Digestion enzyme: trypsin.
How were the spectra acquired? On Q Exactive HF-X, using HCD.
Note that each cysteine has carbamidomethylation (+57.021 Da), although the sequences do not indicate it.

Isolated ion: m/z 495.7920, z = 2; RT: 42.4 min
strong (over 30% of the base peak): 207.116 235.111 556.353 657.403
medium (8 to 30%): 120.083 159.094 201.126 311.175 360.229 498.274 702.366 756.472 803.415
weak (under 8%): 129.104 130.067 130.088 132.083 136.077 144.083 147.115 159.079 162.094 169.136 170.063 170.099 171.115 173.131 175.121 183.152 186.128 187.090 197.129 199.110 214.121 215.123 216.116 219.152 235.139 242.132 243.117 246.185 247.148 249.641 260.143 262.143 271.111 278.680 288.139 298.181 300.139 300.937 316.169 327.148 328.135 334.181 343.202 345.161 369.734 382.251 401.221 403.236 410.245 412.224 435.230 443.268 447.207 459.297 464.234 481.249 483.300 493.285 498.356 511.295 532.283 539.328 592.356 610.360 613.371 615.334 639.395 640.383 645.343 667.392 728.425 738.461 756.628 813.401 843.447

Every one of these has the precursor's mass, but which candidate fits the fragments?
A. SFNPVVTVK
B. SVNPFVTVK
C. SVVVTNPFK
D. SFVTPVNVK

SFVTPVNVK, labeled D. A count of matched b and y ions gives 4 for A, 2 for B, 1 for C and 12 for D.

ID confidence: 0.99
Interpreted peaks: 120.083 = imm. F; 129.104 = y(1)-18; 130.088 = y(1)-17; 147.115 = y(1); 169.136 = int(PV-28); 171.115 = int(TP-28); 173.131 = int(VT-28); 186.128 = int(VN-28); 197.129 = int(PV); 199.110 = int(TP); 201.126 = int(VT); 207.116 = a(2); 214.121 = int(VN); 219.152 = int(FV-28); 235.111 = b(2); 246.185 = y(2); 247.148 = int(FV); 278.680 = y(5)(2+); 298.181 = int(VTP); 311.175 = int(PVN); 316.169 = b(3)-18; 334.181 = b(3); 343.202 = y(3)-17; 360.229 = y(3); 369.734 = y(7)-18(2+); 410.245 = int(PVNV); 412.224 = int(TPVN); 435.230 = b(4); 443.268 = y(8)-18(2+); 459.297 = y(4); 532.283 = b(5); 539.328 = y(5)-17; 556.353 = y(5); 639.395 = y(6)-18; 657.403 = y(6); 738.461 = y(7)-18; 756.472 = y(7)
Apparently also in the isolation window: WTGFPPER, 2+, precursor 495.25. Ions: 175.121 = y(1); 288.139 = b(2); 345.161 = b(3); 401.221 = y(3); 498.274 = y(4); 645.343 = y(5); 702.366 = y(6); 803.415 = y(7)